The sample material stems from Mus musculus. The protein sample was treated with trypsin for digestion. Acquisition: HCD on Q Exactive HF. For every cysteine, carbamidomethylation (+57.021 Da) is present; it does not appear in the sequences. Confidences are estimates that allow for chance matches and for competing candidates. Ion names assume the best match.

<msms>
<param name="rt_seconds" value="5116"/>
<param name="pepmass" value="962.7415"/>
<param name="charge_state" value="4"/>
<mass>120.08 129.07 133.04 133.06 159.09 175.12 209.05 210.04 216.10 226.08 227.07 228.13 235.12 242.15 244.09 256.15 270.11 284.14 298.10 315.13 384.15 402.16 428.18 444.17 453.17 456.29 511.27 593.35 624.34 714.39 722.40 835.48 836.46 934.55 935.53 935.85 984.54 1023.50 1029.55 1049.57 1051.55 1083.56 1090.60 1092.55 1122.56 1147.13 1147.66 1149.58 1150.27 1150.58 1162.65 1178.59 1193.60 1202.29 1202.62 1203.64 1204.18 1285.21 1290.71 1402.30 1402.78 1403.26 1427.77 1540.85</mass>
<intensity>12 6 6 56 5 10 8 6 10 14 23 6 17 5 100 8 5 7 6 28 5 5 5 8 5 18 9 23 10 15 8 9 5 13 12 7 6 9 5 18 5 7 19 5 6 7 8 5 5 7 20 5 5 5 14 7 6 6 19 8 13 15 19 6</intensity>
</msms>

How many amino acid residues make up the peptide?
The peptide has 33 residues.

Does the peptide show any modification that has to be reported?
Nope.

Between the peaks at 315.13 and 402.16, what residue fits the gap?
The gap is 87.03, which matches serine (S), residue mass 87.03.

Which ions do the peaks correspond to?
244.09 = b2, 315.13 = b3, 227.07 = b2-NH3, 593.35 = y5, 1162.65 = y10, 1090.60 = y19 2+, 1427.77 = y12, 1290.71 = y11, 456.29 = y4, 1049.57 = y9, 235.12 = internal PH, 714.39 = y12 2+, 226.08 = b2-H2O, 1202.62 = y31 3+ 13C, 934.55 = y8, 175.12 = y1, 624.34 = internal PHYLL, 216.10 = a2, 835.48 = y7, 511.27 = internal PHYL, 722.40 = y6, 256.15 = internal PW-CO, 444.17 = internal CPW, 1147.13 = y20 2+, 284.14 = internal PW, 1285.21 = y22 2+, 1540.85 = y13, 984.54 = y17 2+, 298.10 = b3-NH3, 133.04 = imm. C(cam), 1202.29 = y31 3+, 1029.55 = y26 3+, 384.15 = b4-H2O, 159.09 = imm. W, 242.15 = internal QI, 428.18 = internal PDTN, 1178.59 = y30 3+, 402.16 = b4

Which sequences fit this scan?
DQASSLCPWPHYLLPDTNVLLHQIDVLEHPAIR
Reliability: 99%

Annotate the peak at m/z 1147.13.
It is y20 2+ at m/z 1147.13: the last 20 residues (LPDTNVLLHQIDVLEHPAIR), charge 2+.

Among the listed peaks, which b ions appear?
b2, b3 and b4.

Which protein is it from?
Exosome complex exonuclease RRP44 (Dis3, Q9CSH3), residues 54 to 86.

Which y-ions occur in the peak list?
y1, y4, y5, y6, y7, y8, y9, y10, y11, y12, y13, y17, y19, y20, y22, y26, y30 and y31.